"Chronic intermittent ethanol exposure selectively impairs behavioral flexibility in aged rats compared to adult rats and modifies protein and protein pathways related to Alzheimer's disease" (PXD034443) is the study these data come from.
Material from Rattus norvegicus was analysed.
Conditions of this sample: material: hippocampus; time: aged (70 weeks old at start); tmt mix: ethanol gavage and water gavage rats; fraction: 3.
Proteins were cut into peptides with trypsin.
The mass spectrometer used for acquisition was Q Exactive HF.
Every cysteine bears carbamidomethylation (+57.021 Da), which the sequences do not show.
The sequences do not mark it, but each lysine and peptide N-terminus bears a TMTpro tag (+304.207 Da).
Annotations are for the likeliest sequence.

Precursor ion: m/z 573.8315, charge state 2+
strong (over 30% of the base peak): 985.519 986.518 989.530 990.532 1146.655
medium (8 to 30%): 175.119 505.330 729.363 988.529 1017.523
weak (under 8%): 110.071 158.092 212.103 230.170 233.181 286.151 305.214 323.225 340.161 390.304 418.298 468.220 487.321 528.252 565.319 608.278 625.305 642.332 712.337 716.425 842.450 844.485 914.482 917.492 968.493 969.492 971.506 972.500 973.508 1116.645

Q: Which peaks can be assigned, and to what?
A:
y_1 +R	175.119
y_5	642.332
y_6 +S	729.363
b_1 +L	418.298
b_2 +S	505.330
b_4 +PN	716.425
b_5 +Q	844.485
y_1-NH3	158.092
y_2-NH3	286.151
y_4-NH3	528.252
y_5-NH3	625.305
y_6-NH3	712.337
b_2-H2O	487.321
a_1	390.304
precursor-NH3²⁺	565.319
precursor	1146.655
intact tag	305.214

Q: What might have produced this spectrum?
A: LSPNQQR - secure